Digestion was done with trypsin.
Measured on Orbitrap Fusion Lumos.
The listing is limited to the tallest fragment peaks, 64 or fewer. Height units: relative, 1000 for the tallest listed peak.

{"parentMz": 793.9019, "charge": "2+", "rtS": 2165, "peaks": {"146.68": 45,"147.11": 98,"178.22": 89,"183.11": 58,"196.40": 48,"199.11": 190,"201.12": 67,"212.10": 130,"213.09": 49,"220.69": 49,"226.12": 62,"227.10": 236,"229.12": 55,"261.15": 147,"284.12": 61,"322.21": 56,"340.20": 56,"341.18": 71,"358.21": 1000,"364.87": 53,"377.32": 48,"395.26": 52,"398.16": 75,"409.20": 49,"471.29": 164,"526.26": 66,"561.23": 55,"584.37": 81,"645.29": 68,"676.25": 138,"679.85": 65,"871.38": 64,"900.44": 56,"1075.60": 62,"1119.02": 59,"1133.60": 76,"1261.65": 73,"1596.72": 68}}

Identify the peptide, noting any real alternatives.
IDPEGNYDVLLPNK, 99%

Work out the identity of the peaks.
| m/z | ion |
|---|---|
| 147.11 | y1 |
| 199.11 | internal PE-CO |
| 201.12 | a2 |
| 212.10 | internal PN |
| 213.09 | internal DP |
| 227.10 | internal PE |
| 229.12 | b2 |
| 261.15 | y2 |
| 284.12 | internal PEG |
| 340.20 | y3-H2O |
| 341.18 | y3-NH3 |
| 358.21 | y3 |
| 398.16 | internal PEGN |
| 471.29 | y4 |
| 561.23 | internal PEGNY |
| 584.37 | y5 |
| 676.25 | internal PEGNYD |
| 679.85 | y12^2 |

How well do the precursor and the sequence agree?
The computed m/z is 793.9067; the error is therefore -6.0 ppm.